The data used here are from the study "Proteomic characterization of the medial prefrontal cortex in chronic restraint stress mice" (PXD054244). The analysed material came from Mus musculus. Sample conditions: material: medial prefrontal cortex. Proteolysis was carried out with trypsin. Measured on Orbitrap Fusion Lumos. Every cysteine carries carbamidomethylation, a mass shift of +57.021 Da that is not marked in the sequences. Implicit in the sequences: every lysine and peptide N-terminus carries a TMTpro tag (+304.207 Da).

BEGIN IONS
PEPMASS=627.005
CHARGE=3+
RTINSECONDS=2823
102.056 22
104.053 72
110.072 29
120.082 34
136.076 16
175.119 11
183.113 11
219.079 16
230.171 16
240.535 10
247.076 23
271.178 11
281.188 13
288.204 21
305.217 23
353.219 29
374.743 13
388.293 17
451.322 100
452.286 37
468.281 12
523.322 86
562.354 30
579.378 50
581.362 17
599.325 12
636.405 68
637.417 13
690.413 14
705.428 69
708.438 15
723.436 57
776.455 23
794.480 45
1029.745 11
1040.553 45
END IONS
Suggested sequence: FALSAMDMEQK, firm
Elemental formula: C70[13C]14H137N15[15N]4O24S2
Theoretical neutral mass: 1877.9876 Da
Intensity explained: 74%
Backbone bonds with an ion: 8 of 10
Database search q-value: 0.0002
Species: Mus musculus
Precursor neutral mass: 1877.993 Da
Order taken from the database: M6-D7, M8-E9
Matched peaks: 102.056 immonium E, 104.053 immonium M, 120.082 immonium F, 219.079 int(MD-CO), 247.076 int(MD), 305.217 intact tag, 451.322 y1, 452.286 b1, 523.322 b2, 562.354 y2-NH3, 579.378 y2, 636.405 b3, 690.413 y3-H2O, 705.428 b4-H2O, 723.436 b4, 776.455 b5-H2O, 794.480 b5, 1040.553 b7